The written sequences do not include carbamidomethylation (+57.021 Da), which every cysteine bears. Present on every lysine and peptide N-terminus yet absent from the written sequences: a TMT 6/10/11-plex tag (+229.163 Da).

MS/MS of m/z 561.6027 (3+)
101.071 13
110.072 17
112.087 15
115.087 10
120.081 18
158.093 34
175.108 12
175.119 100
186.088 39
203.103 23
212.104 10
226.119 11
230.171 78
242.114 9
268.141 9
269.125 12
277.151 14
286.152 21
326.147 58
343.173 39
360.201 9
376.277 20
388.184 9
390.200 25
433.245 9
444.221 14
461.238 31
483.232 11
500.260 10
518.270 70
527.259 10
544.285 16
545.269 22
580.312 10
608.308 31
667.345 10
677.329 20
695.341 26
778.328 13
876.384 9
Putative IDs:
1. CAFSIPNNCSGAR, near certain, 99%
Modified residues: only the fixed ones; Molecular formula: C66[13C]4H112N21[15N]O22S2; Precursor mass error: -0.3 ppm; Explained intensity: 54%; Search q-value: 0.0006; Species: Homo sapiens; Precursor neutral mass: 1681.786 Da; Residues the ladder does not order: I5-P6, N7-A12
Matched peaks: y1 at 175.119; y7 at 778.328; b1 at 390.200; b2 at 461.238; b3 at 608.308; b4 at 695.341; y1-NH3 at 158.093; y3-NH3 at 286.152; b4-H2O at 677.329; a2 at 433.245; a3 at 580.312; a4 at 667.345; internal PNN at 326.147; imm R-NH3 at 112.087; imm F at 120.081; cleaved tag at 230.171

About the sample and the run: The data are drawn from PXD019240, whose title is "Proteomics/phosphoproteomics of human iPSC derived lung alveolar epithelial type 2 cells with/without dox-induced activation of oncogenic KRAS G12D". The sample originates from Homo sapiens. Proteins were cut into peptides with trypsin. The mass spectrometer was Q Exactive HF-X. These are deconvoluted peaks, so an ion of higher charge, the precursor included, can appear at its 1+ m/z.